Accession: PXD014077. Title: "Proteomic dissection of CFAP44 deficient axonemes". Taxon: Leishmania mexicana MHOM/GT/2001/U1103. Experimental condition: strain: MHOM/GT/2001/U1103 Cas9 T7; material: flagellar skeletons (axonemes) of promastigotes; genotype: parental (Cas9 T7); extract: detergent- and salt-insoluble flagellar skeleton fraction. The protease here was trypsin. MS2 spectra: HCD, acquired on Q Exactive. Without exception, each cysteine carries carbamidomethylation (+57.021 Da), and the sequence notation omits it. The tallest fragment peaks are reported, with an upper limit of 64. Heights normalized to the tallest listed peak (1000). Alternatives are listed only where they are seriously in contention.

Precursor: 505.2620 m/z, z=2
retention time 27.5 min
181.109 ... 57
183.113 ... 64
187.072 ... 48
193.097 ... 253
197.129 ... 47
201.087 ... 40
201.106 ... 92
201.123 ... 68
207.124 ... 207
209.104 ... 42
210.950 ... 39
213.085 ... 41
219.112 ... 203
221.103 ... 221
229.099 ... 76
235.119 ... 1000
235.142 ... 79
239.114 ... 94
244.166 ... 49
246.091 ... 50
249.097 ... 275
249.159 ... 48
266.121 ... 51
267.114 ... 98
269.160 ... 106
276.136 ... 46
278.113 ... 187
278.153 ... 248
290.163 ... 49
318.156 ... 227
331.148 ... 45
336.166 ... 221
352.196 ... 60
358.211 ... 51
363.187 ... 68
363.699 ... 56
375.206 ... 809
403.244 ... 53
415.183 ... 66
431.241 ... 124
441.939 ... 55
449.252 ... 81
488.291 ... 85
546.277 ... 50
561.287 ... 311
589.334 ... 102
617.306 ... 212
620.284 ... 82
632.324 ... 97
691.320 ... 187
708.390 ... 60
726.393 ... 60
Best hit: GEPHTIPMK (high, 99%)
Calculated monoisotopic mass: 1008.5063 Da
Precursor mass error: +3.2 ppm
Backbone bonds with an ion: 6 of 8
Labelled peaks: 278.15 = y2; 375.21 = y3; 488.29 = y4; 589.33 = y5; 726.39 = y6; 363.70 = y6²⁺; 187.07 = b2; 318.16 = b6²⁺; 708.39 = y6-H2O; 617.31 = b6-H2O; 336.17 = PHT internal; 352.20 = HTI internal; 449.25 = PHTI internal